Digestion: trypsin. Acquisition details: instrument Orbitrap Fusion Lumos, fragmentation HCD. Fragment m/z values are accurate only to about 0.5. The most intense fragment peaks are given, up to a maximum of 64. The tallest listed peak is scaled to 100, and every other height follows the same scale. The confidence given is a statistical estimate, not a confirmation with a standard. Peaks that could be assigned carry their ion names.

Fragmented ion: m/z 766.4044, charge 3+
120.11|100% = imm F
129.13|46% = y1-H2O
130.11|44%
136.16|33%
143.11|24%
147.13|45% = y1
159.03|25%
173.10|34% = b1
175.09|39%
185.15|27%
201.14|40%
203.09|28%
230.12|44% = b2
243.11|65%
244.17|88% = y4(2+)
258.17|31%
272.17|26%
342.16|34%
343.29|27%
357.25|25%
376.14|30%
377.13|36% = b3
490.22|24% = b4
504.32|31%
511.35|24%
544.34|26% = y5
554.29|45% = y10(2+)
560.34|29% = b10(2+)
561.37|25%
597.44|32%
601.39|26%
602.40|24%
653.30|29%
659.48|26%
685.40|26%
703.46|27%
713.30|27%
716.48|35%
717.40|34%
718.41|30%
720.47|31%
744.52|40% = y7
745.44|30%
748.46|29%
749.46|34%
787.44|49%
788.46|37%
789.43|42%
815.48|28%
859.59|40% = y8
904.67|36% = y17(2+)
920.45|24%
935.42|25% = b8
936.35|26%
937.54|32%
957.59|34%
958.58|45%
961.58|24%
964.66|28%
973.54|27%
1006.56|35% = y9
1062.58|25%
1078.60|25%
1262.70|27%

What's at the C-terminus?
Lysine, K.

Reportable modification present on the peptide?
Yes. Present: carbamidomethylation on the N-terminus.

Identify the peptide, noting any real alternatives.
(+57.02)-DGFISKDDLAATFDSLGKLVK [85%]

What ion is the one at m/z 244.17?
The signal at m/z 244.17 corresponds to y4(2+), namely the last 4 residues (KLVK), charge 2+.